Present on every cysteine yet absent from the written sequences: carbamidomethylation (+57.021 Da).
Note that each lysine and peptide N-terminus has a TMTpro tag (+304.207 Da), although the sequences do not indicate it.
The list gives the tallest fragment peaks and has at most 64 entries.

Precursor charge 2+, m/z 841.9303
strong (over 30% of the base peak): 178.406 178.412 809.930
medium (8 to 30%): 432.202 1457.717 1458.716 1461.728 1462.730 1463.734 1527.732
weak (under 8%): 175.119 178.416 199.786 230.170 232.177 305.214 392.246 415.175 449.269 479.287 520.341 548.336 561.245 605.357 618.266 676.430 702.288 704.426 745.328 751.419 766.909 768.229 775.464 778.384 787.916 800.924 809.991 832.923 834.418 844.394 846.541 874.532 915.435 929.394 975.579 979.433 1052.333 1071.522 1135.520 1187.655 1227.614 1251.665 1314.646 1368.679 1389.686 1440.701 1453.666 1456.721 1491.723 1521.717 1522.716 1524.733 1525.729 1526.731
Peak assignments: 175.119 = y1 +R; 432.202 = y3 +PC; 561.245 = y4 +E; 979.433 = y8; 1135.520 = y10 +GV; 392.246 = b1 +S; 449.269 = b2 +G; 548.336 = b3 +V; 605.357 = b4 +G; 704.426 = b5 +V; 775.464 = b6 +A; 874.532 = b7 +V; 975.579 = b8 +T; 1251.665 = b10 +M[Oxidation]E; 415.175 = y3-NH3; 745.328 = y6-CH4SO; 844.394 = y7-CH4SO; 915.435 = y8-CH4SO; 1071.522 = y10-CH4SO; 1227.614 = y12-CH4SO; 1187.655 = b10-CH4SO; 520.341 = a3; 676.430 = a5; 846.541 = a7; 809.930 = p-CH4SO 2+; 832.923 = p-H2O 2+; 305.214 = cleaved tag
Top candidate: SGVGVAVTM[Oxidation]EPCR - high
Modified residues: oxidation on M9
Elemental formula: C63[13C]7H120N18[15N]2O23S2
Theoretical neutral mass: 1681.8452 Da
Mass error: +0.5 ppm
Cleavages seen: 11 of 12
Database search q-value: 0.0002
From protein: Kelch-like ECH-associated protein 1 (KEAP1, Q14145)
Residues: 602-614
Organism: Homo sapiens
Observed mass: 1681.846 Da
Residues the ladder does not order: P11-C12

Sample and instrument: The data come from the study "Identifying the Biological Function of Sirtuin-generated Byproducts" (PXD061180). The analysed material came from Homo sapiens. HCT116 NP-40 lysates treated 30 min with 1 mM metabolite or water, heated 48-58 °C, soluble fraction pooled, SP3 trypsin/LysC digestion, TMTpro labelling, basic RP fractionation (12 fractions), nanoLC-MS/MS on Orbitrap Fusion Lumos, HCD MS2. The sample: strain: HCT116; material: cell lysate; extract: soluble fraction after 48-58 °C heat gradient; multiplexed treatments: water control, O-acetyl-ADP-ribose, ADP-ribose, nicotinamide, NAD, AMP (1 mM each). Cleavage enzyme: trypsin. The instrument was Orbitrap Fusion Lumos, and the fragmentation method was HCD.